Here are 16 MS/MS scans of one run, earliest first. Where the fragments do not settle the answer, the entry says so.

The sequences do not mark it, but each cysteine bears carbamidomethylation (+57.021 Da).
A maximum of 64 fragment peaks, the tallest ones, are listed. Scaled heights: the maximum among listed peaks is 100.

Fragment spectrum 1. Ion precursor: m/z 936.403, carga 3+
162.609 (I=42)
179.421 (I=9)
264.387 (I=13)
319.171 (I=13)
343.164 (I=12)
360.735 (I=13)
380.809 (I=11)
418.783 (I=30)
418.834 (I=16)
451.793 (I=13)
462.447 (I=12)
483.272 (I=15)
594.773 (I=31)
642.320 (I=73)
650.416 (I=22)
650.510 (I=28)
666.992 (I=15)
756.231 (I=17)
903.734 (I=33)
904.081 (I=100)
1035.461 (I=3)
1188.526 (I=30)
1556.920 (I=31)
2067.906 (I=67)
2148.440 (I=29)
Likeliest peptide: SAAPRPPSGHDDPDSPSQQAS(+79.97)PPESGR
Estimated probability: 40%
Next best: SAAPRPPSGHDDPDS(+79.97)PSQQASPPESGR [15%]
Annotated peaks for the leading candidate:
- 319.171: y3
- 483.272: b5
- 594.773: b12²⁺
- 642.320: y6
- 903.734: prec-H3PO4³⁺
- 1188.526: b12
- 2067.906: b21-H3PO4

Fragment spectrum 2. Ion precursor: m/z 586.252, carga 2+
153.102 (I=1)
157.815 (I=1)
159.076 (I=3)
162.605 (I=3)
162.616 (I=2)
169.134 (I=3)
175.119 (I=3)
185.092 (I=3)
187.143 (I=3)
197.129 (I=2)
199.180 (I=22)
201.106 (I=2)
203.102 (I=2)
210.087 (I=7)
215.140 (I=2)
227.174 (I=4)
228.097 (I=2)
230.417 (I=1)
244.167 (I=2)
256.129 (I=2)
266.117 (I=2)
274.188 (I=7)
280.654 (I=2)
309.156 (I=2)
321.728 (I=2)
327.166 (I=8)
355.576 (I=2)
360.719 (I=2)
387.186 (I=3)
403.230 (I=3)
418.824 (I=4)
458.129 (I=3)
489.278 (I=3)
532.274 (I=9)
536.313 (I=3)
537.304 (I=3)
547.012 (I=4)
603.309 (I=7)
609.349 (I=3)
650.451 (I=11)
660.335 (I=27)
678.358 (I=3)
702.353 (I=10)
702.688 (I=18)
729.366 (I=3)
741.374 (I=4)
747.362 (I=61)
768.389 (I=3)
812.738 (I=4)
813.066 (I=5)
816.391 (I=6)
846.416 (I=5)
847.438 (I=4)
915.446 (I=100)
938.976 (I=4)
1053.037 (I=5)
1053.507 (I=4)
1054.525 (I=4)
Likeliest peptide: ASS(+79.97)VSGAEEVR
Estimated probability: 98%
Next best: none found
Bonds covered: 8 of 10
Annotated peaks:
- 159.076: b2
- 175.119: y1
- 228.097: b3-H3PO4
- 274.188: y2
- 327.166: b4-H3PO4
- 403.230: y3
- 532.274: y4
- 603.309: y5
- 660.335: y6
- 747.362: y7
- 915.446: y9-H3PO4

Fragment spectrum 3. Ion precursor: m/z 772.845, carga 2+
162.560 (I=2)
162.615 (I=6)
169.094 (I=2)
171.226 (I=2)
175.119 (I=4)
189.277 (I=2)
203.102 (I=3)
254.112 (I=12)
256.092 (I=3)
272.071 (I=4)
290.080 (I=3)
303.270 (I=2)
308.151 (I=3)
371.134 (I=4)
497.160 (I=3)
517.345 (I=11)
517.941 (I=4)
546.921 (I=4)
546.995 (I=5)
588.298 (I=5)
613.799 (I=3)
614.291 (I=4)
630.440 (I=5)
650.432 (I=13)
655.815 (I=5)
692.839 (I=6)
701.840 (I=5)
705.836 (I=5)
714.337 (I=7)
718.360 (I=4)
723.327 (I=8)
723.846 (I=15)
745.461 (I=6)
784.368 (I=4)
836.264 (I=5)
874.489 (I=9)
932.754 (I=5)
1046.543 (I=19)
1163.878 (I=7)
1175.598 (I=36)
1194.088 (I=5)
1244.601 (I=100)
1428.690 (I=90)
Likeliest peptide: TTS(+79.97)EGDEDITLKR
Estimated probability: 90%
Next best: T(+79.97)TSEGDEDITLKR [10%]
Bonds covered: 8 of 12
Protein: Lysine-specific demethylase (LOC113069575, A0A6P6MPA8)
Annotated peaks for the leading candidate:
- 175.119: y1
- 203.102: b2
- 517.345: y4
- 588.298: y10²⁺
- 630.440: y5
- 723.846: prec-H3PO4²⁺
- 745.461: y6
- 874.489: y7
- 1046.543: y9
- 1175.598: y10
- 1244.601: y11-H3PO4

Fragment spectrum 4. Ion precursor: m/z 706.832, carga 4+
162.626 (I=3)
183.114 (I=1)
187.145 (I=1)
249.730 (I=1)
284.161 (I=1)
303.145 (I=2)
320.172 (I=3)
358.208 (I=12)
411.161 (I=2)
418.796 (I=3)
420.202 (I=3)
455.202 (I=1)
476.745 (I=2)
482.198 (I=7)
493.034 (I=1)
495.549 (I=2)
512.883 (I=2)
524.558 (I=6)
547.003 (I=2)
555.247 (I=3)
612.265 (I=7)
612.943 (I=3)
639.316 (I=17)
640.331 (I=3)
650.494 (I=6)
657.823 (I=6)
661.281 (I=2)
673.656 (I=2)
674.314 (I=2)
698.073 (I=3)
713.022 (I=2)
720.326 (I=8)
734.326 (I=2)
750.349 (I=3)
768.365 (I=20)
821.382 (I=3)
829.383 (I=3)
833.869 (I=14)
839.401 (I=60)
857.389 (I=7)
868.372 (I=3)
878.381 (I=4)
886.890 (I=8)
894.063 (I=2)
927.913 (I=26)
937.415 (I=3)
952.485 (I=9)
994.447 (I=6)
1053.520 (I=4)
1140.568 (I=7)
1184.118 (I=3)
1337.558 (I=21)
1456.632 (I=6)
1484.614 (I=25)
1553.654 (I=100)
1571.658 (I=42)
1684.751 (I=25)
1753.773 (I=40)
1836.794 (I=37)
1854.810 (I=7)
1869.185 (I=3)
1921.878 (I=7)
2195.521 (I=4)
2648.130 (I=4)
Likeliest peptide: YRPSSEHHNDNFSLSTIAEGSHPNK
Estimated probability: 99%
Next best: none found
Bonds covered: 15 of 24
Protein: Chondroitin sulfate proteoglycan 5-like isoform X5 (LOC113115884, A0A6P6R360)
Annotated peaks:
- 303.145: b2-NH3
- 320.172: b2
- 358.208: y3
- 411.161: internal EGSH
- 420.202: y8²⁺
- 476.745: y9²⁺
- 495.549: b12³⁺
- 524.558: b13³⁺
- 612.265: b10²⁺
- 639.316: y6
- 720.326: b6
- 750.349: y7-H2O
- 768.365: y7
- 821.382: y8-H2O
- 833.869: b14-H2O²⁺
- 839.401: y8
- 857.389: b7
- 927.913: b16-H2O²⁺
- 952.485: y9
- 994.447: b8
- 1053.520: y10
- 1140.568: y11
- 1337.558: b11
- 1456.632: a12
- 1484.614: b12
- 1553.654: b13-H2O
- 1571.658: b13
- 1684.751: b14
- 1753.773: b15-H2O
- 1854.810: b16-H2O

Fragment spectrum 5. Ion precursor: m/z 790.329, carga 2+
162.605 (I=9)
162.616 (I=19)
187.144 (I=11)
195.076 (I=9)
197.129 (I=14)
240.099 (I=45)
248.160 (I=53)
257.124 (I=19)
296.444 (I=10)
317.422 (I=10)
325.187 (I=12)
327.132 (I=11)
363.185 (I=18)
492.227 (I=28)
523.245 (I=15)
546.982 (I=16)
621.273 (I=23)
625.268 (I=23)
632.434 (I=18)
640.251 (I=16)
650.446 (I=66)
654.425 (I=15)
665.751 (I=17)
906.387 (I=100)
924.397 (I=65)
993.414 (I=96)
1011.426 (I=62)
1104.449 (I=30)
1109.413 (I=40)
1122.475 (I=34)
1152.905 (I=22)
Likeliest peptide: LTQQSSS(+79.97)FEEDTK
Estimated probability: 70%
Next best: LTQQSS(+79.97)SFEEDTK [25%]
Annotated peaks for the leading candidate:
- 187.144: a2
- 197.129: b2-H2O
- 248.160: y2
- 325.187: b3-H2O
- 363.185: y3
- 492.227: y4
- 621.273: y5
- 924.397: y8-H3PO4
- 1011.426: y9-H3PO4
- 1109.413: y9

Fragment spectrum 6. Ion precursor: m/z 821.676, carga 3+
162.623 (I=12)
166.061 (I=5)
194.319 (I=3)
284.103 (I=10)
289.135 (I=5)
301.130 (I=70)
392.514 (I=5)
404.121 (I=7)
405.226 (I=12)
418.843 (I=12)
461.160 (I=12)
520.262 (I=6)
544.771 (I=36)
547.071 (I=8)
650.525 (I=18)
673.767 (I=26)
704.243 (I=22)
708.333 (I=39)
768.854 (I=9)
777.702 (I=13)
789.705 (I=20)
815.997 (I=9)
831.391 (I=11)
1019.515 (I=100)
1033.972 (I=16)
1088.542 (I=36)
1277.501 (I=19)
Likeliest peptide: YHCENPTSCKS(+79.97)PTLSTDVMR
Estimated probability: 90%
Next best: none found
Bonds covered: 7 of 19
Protein: IQ motif and SEC7 domain-containing protein 3 (LOC113057423, A0A6P6L7W7)
Annotated peaks:
- 289.135: y2-NH3
- 301.130: b2
- 404.121: internal CEN
- 405.226: y3
- 461.160: b3
- 544.771: y10-H3PO4²⁺
- 673.767: b11-H3PO4²⁺
- 704.243: b5
- 708.333: y6
- 815.997: prec-NH3³⁺
- 1019.515: y9
- 1088.542: y10-H3PO4
- 1277.501: b10

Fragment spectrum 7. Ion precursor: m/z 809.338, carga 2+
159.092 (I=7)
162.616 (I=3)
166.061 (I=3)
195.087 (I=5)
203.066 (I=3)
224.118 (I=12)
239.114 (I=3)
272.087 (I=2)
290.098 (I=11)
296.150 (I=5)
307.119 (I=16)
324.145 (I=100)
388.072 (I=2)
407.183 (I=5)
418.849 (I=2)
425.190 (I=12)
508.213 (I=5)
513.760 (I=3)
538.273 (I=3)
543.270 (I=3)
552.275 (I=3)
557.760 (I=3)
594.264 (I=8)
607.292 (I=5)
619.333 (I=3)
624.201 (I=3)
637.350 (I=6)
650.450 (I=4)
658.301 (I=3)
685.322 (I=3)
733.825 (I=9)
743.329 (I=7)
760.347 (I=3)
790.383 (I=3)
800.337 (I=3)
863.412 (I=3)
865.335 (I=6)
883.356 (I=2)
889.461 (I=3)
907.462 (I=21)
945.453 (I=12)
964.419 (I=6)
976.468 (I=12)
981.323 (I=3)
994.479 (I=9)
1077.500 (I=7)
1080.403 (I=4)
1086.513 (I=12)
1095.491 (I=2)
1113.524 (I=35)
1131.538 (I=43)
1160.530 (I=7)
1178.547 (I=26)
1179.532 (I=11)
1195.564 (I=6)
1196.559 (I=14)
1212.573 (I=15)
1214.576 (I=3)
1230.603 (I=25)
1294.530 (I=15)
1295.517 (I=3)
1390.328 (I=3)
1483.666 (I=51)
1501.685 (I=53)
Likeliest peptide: WHTLVNENHVSS(+79.97)D
Estimated probability: 55%
Next best: WHTLVNENHVS(+79.97)SD [40%]
Protein: Rabphilin-3A (LOC113051731, A0A6P6KH93)
Annotated peaks for the leading candidate:
- 159.092: imm W
- 203.066: y2-H3PO4
- 239.114: internal HT
- 290.098: y3-H3PO4
- 296.150: a2
- 324.145: b2
- 388.072: y3
- 407.183: b3-H2O
- 425.190: b3
- 538.273: b4
- 557.760: b9-NH3²⁺
- 607.292: b10-NH3²⁺
- 619.333: b5-H2O
- 624.201: y5
- 637.350: b5
- 733.825: b12-H2O²⁺
- 760.347: prec-H3PO4²⁺
- 800.337: prec-H2O²⁺
- 863.412: b7-NH3
- 883.356: y8-H3PO4
- 976.468: b8-H2O
- 981.323: y8
- 994.479: b8
- 1080.403: y9
- 1095.491: y10-H3PO4
- 1113.524: b9-H2O
- 1131.538: b9
- 1196.559: y11-H3PO4
- 1212.573: b10-H2O
- 1230.603: b10
- 1294.530: y11

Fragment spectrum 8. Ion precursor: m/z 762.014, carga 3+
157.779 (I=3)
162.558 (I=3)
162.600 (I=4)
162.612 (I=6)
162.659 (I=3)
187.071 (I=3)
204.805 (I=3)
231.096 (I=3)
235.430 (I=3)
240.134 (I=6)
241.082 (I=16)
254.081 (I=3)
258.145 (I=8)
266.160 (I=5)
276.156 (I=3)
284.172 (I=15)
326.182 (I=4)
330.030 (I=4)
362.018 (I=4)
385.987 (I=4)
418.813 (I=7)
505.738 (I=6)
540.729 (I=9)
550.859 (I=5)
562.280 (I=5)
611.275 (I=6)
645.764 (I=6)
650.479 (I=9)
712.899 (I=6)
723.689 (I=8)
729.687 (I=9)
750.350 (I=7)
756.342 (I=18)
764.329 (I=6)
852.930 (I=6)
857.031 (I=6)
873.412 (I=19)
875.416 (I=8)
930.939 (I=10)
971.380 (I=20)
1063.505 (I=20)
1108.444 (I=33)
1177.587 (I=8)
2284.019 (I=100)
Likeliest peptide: KQS(+79.97)PSYEAHLSTTFEVDHK
Estimated probability: 90%
Next best: none found
Bonds covered: 6 of 18
Protein: Microtubule-associated protein 1B (LOC113076140, A0A6P6N644)
Annotated peaks:
- 240.134: b2-NH3
- 266.160: y2-H2O
- 284.172: y2
- 326.182: b3-H3PO4
- 505.738: b9-H3PO4²⁺
- 562.280: b10-H3PO4²⁺
- 611.275: b10²⁺
- 756.342: prec-NH3³⁺
- 873.412: b8-H3PO4
- 875.416: y7
- 930.939: y16²⁺
- 971.380: b8
- 1063.505: y9
- 1108.444: b9
- 2284.019: prec

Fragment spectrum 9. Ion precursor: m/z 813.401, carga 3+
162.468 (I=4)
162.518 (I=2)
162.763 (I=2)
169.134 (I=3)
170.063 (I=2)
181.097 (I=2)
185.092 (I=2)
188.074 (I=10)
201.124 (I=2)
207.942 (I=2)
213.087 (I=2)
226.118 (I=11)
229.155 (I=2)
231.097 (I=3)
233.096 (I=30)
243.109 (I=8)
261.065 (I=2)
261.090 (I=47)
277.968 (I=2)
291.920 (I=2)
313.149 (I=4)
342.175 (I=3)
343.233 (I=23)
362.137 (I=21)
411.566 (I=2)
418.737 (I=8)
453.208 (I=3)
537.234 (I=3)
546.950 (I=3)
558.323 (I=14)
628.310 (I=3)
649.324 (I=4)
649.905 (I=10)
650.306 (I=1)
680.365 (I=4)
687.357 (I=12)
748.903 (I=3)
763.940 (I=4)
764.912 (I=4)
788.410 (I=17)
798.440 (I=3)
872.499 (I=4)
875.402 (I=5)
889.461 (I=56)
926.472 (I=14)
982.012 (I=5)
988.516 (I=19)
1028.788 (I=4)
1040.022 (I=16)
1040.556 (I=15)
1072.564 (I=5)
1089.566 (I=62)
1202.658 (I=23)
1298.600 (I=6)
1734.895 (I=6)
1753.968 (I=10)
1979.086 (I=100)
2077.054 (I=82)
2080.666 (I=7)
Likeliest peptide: METPQSAS(+79.97)PVKITVTTESQPVK
Estimated probability: 95%
Next best: none found
Bonds covered: 12 of 21
Annotated peaks:
- 201.124: internal TV
- 213.087: internal ET-H2O
- 226.118: internal PQ
- 229.155: y2-NH3
- 231.097: internal ET
- 233.096: a2
- 261.090: b2
- 313.149: internal PQS
- 343.233: y3
- 362.137: b3
- 558.323: y5
- 687.357: y6
- 763.940: y14²⁺
- 788.410: y7
- 798.440: y15-H3PO4²⁺
- 889.461: y8
- 926.472: y17²⁺
- 988.516: y9
- 1040.556: y20-H3PO4²⁺
- 1089.566: y10
- 1202.658: y11
- 1753.968: y17-H3PO4
- 1979.086: y19-H3PO4
- 2077.054: y19

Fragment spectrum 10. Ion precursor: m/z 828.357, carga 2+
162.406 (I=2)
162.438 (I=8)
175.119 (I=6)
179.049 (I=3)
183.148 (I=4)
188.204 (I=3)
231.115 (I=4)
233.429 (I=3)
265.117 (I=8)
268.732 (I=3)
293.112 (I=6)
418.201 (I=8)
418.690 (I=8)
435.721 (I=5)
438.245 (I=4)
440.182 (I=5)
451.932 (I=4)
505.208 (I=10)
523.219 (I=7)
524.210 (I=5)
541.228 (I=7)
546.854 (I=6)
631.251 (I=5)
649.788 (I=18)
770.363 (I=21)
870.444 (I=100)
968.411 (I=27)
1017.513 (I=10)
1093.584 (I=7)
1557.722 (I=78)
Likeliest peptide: EYFTFPAS(+79.97)KSQDR
Estimated probability: 50%
Next best: EYFTFPASKS(+79.97)QDR [50%]
Annotated peaks for the leading candidate:
- 175.119: y1
- 265.117: a2
- 293.112: b2
- 418.201: y3
- 435.721: y8-H3PO4²⁺
- 440.182: b3
- 523.219: b4-H2O
- 541.228: b4
- 870.444: y8-H3PO4
- 968.411: y8
- 1017.513: y9-H3PO4

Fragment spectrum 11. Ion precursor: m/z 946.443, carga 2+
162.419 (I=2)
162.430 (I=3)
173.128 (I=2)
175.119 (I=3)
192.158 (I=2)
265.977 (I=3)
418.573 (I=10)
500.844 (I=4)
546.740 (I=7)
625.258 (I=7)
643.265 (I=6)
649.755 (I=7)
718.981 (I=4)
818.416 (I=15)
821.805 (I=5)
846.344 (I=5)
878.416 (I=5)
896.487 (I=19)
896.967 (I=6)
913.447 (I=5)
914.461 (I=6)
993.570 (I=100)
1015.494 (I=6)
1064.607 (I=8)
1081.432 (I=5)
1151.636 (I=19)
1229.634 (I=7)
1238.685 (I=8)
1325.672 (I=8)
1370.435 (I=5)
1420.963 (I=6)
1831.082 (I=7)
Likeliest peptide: ASS(+79.97)PGSSSSAPPPSVLLDR
Estimated probability: 50%
Next best: ASSPGS(+79.97)SSSAPPPSVLLDR [20%]; ASSPGSS(+79.97)SSAPPPSVLLDR [15%]
Protein: DmX-like protein 2 isoform X1 (LOC113118577, A0A6P6RDV3)
Annotated peaks for the leading candidate:
- 175.119: y1
- 643.265: b8-H3PO4
- 818.416: y17-H3PO4²⁺
- 993.570: y9
- 1064.607: y10
- 1151.636: y11
- 1238.685: y12

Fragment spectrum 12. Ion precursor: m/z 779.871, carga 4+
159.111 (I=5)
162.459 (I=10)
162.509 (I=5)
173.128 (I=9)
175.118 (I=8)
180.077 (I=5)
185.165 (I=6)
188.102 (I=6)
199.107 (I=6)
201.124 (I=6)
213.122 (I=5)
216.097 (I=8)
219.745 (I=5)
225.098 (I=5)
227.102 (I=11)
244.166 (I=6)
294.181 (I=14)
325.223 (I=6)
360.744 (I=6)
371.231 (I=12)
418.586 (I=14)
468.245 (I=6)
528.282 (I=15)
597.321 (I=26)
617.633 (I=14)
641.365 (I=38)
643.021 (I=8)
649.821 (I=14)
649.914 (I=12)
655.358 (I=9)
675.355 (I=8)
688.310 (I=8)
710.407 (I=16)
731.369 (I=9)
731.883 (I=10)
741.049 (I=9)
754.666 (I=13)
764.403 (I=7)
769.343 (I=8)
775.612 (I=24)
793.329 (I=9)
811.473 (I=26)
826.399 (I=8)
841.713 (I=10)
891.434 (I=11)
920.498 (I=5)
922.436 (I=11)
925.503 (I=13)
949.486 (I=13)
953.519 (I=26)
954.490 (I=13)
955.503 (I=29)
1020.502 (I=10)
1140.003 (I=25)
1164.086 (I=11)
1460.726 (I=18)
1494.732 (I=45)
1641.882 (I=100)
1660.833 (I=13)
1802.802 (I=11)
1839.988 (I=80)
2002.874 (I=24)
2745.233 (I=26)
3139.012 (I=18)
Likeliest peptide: KIEPELQDDAEVHSHDCSTNGLISFFK
Estimated probability: 90%
Next best: none found
Bonds covered: 10 of 26
Annotated peaks:
- 294.181: y2
- 371.231: b3
- 468.245: b8-H2O²⁺
- 528.282: y4
- 597.321: b5
- 641.365: y5
- 710.407: b6
- 769.343: b20³⁺
- 775.612: prec-NH3⁴⁺
- 811.473: y7
- 922.436: b16²⁺
- 925.503: y8
- 1140.003: y20²⁺

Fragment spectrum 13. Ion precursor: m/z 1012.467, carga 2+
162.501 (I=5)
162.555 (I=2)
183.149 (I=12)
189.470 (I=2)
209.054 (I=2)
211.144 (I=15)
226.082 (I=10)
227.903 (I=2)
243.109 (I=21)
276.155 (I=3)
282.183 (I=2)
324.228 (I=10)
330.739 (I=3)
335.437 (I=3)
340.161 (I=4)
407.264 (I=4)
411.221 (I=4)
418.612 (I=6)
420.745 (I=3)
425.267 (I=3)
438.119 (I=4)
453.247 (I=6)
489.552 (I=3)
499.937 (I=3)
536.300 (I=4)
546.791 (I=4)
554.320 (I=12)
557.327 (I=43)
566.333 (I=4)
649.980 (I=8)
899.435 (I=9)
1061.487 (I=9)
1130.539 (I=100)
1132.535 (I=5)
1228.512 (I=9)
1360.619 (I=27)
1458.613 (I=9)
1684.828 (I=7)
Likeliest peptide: NQPLITEPS(+79.97)YEDPALEK
Estimated probability: 90%
Next best: none found
Bonds covered: 7 of 16
Protein: Drebrin (LOC113070115, A0A6P6MQY8)
Annotated peaks:
- 183.149: internal PL-CO
- 211.144: internal PL
- 226.082: b2-NH3
- 243.109: b2
- 276.155: y2
- 282.183: internal PAL
- 324.228: internal PLI
- 340.161: b3
- 411.221: internal PALE
- 453.247: b4
- 554.320: internal PLITE
- 557.327: y5
- 566.333: b5
- 1130.539: y10-H3PO4
- 1228.512: y10
- 1360.619: y12-H3PO4
- 1458.613: y12

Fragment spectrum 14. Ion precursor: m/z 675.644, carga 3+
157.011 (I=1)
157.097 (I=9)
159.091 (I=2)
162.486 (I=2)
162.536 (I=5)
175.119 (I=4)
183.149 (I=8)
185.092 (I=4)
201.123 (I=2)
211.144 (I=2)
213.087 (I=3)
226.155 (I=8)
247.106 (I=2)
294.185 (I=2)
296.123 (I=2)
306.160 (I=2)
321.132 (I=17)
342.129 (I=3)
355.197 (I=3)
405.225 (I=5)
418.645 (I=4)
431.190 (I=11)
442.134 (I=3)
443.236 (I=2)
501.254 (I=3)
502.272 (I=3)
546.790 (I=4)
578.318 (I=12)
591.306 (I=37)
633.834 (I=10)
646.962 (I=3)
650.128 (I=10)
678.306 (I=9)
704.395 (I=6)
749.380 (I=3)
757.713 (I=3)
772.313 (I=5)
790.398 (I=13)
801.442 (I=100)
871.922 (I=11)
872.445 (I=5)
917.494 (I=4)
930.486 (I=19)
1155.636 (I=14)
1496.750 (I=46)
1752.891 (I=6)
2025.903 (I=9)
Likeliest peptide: SPYT(+79.97)PDEPKEPIWVMR
Estimated probability: 99%
Next best: none found
Bonds covered: 10 of 15
Annotated peaks:
- 157.097: a2
- 159.091: imm W
- 175.119: y1
- 183.149: internal PI-CO
- 185.092: b2
- 211.144: internal PI
- 213.087: internal PD
- 226.155: internal PK
- 306.160: y2
- 342.129: internal PDE
- 355.197: internal EPK
- 405.225: y3
- 431.190: b4-H3PO4
- 442.134: internal PYT(+79.97)
- 578.318: y9²⁺
- 591.306: y4
- 633.834: y10-H2O²⁺
- 704.395: y5
- 772.313: b7-H3PO4
- 790.398: y13-H3PO4²⁺
- 801.442: y6
- 871.922: y14-H3PO4²⁺
- 930.486: y7
- 1155.636: y9
- 1496.750: y12

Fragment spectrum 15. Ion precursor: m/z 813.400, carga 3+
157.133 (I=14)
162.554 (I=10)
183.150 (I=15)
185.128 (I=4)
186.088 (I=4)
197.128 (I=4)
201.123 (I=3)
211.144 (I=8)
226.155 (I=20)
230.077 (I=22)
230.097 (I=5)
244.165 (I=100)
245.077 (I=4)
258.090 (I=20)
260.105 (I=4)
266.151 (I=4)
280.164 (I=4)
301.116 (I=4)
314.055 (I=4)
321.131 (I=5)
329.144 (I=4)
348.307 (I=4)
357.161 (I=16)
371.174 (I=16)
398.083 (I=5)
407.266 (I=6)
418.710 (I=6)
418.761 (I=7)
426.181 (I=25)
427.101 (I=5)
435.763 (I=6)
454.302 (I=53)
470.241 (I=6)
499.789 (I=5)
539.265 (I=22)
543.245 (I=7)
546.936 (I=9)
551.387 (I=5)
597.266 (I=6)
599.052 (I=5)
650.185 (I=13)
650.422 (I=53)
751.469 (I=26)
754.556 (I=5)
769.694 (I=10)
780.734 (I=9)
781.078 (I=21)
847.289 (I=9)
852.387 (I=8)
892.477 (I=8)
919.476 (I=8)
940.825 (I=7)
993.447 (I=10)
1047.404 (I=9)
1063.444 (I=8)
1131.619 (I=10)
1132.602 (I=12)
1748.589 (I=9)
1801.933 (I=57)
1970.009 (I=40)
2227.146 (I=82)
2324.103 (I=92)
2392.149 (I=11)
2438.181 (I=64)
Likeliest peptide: IPCVS(+79.97)PETVMLDQHTPVPLPK
Estimated probability: 70%
Next best: IPCVSPET(+79.97)VMLDQHTPVPLPK [25%]
Protein: Ankyrin-1 (LOC113071622, A0A6P6MWG1)
Annotated peaks for the leading candidate:
- 183.150: a2
- 197.128: internal PV
- 201.123: internal TV
- 211.144: b2
- 226.155: y2-H2O
- 230.097: internal PC-CO
- 244.165: y2
- 258.090: internal PC
- 260.105: internal CV
- 357.161: internal PCV
- 371.174: b3
- 407.266: internal PVPL
- 427.101: internal CVS(+79.97)
- 435.763: y8-H2O²⁺
- 454.302: y4
- 470.241: b4
- 499.789: y9-H2O²⁺
- 539.265: b5-H3PO4
- 650.422: y6
- 751.469: y7
- 780.734: prec-H3PO4³⁺
- 892.477: y16-H2O²⁺
- 1063.444: b9
- 1131.619: y10
- 1801.933: y16
- 2438.181: prec

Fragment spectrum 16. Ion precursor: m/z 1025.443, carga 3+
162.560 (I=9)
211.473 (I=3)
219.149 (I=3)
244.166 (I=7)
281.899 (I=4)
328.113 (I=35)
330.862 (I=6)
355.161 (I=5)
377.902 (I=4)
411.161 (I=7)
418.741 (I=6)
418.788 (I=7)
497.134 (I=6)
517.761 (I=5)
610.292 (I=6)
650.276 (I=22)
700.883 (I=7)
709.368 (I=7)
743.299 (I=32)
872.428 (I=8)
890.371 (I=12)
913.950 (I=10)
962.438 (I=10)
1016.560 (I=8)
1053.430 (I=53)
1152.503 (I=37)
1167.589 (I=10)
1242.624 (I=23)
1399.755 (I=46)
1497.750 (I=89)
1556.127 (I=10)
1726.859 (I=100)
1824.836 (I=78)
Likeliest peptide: VGS(+79.97)EECVFYVPDDASPGALEYVKAS(+79.97)PK
Estimated probability: 98%
Next best: none found
Bonds covered: 8 of 26
Protein: MTSS1-like protein isoform X1 (LOC113051319, A0A6P6KF68)
Annotated peaks:
- 244.166: y2
- 328.113: internal PDD
- 355.161: b4-H3PO4
- 411.161: y3
- 610.292: y5
- 709.368: y6
- 743.299: b7-H3PO4
- 872.428: y7
- 890.371: b8-H3PO4
- 1016.560: y9-H3PO4
- 1053.430: b9-H3PO4
- 1152.503: b10-H3PO4
- 1167.589: y10-H2O
- 1242.624: y11
- 1399.755: y14-H3PO4
- 1497.750: y14
- 1726.859: y17-H3PO4
- 1824.836: y17

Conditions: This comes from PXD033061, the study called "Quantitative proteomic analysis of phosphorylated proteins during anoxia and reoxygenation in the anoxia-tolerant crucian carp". The sample analysed here came from Carassius carassius. The study asks how protein phosphorylation in the brain and liver of the anoxia-tolerant crucian carp changes during anoxia and reoxygenation. Fish were kept 5 days in normoxia, 5 days in anoxia, or 5 days in anoxia followed by 1 day of reoxygenation, and phosphopeptides were quantified label-free. This deposit holds only brain runs. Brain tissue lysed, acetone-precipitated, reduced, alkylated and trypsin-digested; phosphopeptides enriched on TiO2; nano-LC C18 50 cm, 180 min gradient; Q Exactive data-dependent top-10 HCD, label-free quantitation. Conditions of this sample: material: brain; extract: phosphopeptides (TiO2 enrichment). The digestion used trypsin. Acquisition was done on Q Exactive.